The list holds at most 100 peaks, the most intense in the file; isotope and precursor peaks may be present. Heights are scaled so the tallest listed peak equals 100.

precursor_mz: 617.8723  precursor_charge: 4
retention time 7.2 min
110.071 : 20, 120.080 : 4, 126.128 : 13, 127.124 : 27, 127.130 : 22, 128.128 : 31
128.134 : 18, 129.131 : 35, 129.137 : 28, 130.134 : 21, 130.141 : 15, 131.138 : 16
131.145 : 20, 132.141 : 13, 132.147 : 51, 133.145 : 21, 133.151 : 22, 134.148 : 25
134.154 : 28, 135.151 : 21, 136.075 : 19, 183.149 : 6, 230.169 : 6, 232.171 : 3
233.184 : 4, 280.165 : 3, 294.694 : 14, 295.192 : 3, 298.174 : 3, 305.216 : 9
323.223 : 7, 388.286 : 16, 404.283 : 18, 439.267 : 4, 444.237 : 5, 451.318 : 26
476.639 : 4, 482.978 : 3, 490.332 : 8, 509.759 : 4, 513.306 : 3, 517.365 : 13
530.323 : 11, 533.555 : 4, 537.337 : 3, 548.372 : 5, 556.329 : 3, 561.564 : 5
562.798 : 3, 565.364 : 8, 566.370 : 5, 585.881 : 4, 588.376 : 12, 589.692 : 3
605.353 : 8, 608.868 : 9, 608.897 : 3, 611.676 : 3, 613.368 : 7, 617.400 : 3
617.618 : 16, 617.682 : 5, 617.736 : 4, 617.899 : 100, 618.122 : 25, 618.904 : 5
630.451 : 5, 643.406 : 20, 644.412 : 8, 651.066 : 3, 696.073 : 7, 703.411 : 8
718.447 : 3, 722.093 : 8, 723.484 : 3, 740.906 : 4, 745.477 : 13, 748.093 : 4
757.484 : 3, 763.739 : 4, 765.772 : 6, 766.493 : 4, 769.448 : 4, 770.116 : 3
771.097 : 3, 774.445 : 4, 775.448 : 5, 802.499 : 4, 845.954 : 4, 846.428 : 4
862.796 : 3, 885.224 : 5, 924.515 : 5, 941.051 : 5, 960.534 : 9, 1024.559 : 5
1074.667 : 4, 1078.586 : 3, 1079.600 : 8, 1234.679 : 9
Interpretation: (+304.21)-VLLDGK(+304.21)PISAYDHK(+304.21)
Assignment confidence: 0.99
Lower-ranked matches: none
PTMs: a TMTpro tag on the N-terminus, a TMTpro tag on K6 and a TMTpro tag on K14 | Calculated monoisotopic mass: 2467.4620 Da | Mass error: -0.8 ppm | Matched intensity: 59% | Cleavages seen: 10 of 13 | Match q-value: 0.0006 | Protein: ABC-type oligopeptide transporter ABCB9 (ABCB9, Q9NP78) | Location: 563-576 | Species: Homo sapiens | Observed mass: 2467.460 Da | Order taken from the database: P7-S9, A10-Y11
Peak annotations: imm. H (110.071); reporter ion (126.128); reporter ion (127.124); reporter ion (127.130); reporter ion (128.128); reporter ion (128.134); reporter ion (129.131); reporter ion (129.137); reporter ion (130.134); reporter ion (130.141); reporter ion (131.138); reporter ion (131.145); reporter ion (132.141); reporter ion (132.147); reporter ion (133.145); reporter ion (133.151); reporter ion (134.148); reporter ion (134.154); reporter ion (135.151); imm. Y (136.075); internal PIS-18 (280.165); y2^2 (294.694); internal PIS (298.174); cleaved tag (305.216); b1 (404.283); y1 (451.318); b2 (517.365); y9^3 (556.329); y2 (588.376); internal DGK(+304.21) (605.353); b6-18^2 (608.897); precursor-18^4 (613.368); b3 (630.451); y3 (703.411); b4 (745.477); b9-18^2 (757.484); b9^2 (766.493); b5 (802.499); b12^2 (941.051); y8 (1234.679)

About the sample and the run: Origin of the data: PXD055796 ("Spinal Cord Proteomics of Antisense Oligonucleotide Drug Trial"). Material from Homo sapiens was analysed. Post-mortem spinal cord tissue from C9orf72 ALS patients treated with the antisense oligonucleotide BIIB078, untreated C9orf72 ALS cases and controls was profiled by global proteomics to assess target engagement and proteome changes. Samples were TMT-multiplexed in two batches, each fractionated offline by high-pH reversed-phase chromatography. Recorded for this sample: run type: fraction series; material: spinal cord tissue; extract: high-pH reversed-phase peptide fraction; fraction: 24. Digestion of the proteins employed trypsin. Instrument and fragmentation method: Orbitrap Astral, HCD.